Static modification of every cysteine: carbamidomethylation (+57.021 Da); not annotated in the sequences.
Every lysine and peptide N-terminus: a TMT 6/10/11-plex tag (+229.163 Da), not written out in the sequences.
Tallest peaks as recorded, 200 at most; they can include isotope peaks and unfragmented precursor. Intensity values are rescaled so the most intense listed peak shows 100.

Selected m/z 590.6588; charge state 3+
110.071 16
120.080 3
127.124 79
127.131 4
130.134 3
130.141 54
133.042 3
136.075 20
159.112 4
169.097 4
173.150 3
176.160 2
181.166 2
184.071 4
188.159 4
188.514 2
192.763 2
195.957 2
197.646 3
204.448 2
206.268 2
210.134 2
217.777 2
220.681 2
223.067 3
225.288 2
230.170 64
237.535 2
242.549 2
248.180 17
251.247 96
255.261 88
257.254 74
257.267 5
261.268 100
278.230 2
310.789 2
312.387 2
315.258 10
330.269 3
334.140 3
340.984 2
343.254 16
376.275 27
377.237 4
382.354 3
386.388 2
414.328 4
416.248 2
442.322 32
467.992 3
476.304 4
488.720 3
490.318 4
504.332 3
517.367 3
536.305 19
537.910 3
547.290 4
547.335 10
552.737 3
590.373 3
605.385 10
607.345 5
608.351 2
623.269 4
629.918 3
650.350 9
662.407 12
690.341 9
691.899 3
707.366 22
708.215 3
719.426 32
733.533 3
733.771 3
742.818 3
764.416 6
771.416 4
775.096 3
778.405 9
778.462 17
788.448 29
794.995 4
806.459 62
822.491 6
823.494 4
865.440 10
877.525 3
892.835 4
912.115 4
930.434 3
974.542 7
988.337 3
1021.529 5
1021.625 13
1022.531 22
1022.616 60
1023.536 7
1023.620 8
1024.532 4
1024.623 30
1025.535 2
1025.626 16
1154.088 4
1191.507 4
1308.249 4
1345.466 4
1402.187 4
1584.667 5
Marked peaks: 376.275 = y1 +K | 536.305 = y2 +C | 650.350 = y3 +N | 707.366 = y4 +G | 778.405 = y5 +A | 865.440 = y6 +S | 343.254 = b1 +I | 442.322 = b2 +V | 605.385 = b3 +Y | 662.407 = b4 +G | 719.426 = b5 +G | 806.459 = b6 +S | 690.341 = y4-NH3 | 788.448 = b6-H2O | 974.542 = b8-H2O | 315.258 = a1 | 414.328 = a2 | 778.462 = a6 | 133.042 = imm. C(cam) | 136.075 = imm. Y | 230.170 = tag ion | 127.124 = reporter ion | 127.131 = reporter ion | 130.134 = reporter ion | 130.141 = reporter ion
Call: IVYGGSVSAGNCK
Est. probability: 99%
Molecular formula: C71[13C]8H130N18[15N]2O23S | Mass error: -0.1 ppm | Explained intensity: 42% | Bond coverage: 12 of 12 | Protein's organism: Mytilus galloprovincialis | Measured neutral mass: 1768.955 Da | Order not shown by the fragments: none

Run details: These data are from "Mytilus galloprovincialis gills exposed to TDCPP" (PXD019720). Origin (species): Mytilus galloprovincialis. Sample details: run type: fraction series; material: gills; mixed conditions: control, solvent control (acetone) and TDCPP 10 µg/L at 7 and 28 days; extract: high pH reversed-phase peptide fraction; fraction: fraction 6. Digestion: trypsin. Acquisition instrument: LTQ Orbitrap Elite.